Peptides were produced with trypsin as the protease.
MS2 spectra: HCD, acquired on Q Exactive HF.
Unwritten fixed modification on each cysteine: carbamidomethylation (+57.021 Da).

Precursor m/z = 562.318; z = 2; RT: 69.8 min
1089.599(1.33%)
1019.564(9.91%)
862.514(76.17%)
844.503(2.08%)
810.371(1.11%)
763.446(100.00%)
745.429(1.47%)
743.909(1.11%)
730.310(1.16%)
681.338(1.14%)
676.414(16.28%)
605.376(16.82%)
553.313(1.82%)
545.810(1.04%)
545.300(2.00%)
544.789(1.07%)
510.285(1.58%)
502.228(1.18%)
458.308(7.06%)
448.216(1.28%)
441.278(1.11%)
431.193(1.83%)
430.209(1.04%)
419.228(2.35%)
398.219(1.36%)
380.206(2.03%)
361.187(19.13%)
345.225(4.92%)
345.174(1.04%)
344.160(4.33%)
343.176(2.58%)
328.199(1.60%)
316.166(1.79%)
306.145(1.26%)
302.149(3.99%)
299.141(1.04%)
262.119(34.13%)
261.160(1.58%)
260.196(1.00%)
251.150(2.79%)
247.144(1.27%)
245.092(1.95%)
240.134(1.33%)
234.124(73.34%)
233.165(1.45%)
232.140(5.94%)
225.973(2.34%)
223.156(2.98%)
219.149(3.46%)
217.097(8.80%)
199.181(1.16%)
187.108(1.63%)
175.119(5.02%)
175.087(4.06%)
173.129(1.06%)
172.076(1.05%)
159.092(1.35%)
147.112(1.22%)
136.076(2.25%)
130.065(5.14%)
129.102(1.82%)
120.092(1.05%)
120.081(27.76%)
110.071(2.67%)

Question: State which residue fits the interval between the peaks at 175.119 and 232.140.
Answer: The gap comes to 57.021. The residue that fits is glycine (G), residue mass 57.021.

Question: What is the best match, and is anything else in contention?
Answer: {"NFVSAFLLGR": "99%"}

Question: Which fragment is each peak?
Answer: immonium F at 120.081; y1 at 175.119; int VS at 187.108; int FV-CO at 219.149; y2 at 232.140; int FL-CO at 233.165; a2 at 234.124; b2-NH3 at 245.092; int FV at 247.144; int FL at 261.160; b2 at 262.119; int SAF at 306.145; y3-NH3 at 328.199; b3-H2O at 343.176; b3-NH3 at 344.160; y3 at 345.225; b3 at 361.187; int SAFL at 419.228; b4-H2O at 430.209; b4-NH3 at 431.193; y4-NH3 at 441.278; b4 at 448.216; y4 at 458.308; b5-NH3 at 502.228; precursor-H2O^2 at 553.313; y5 at 605.376; y6 at 676.414; y7-H2O at 745.429; y7 at 763.446; y8-H2O at 844.503; y8 at 862.514

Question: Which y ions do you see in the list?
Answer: y1, y2, y3, y4, y5, y6, y7 and y8.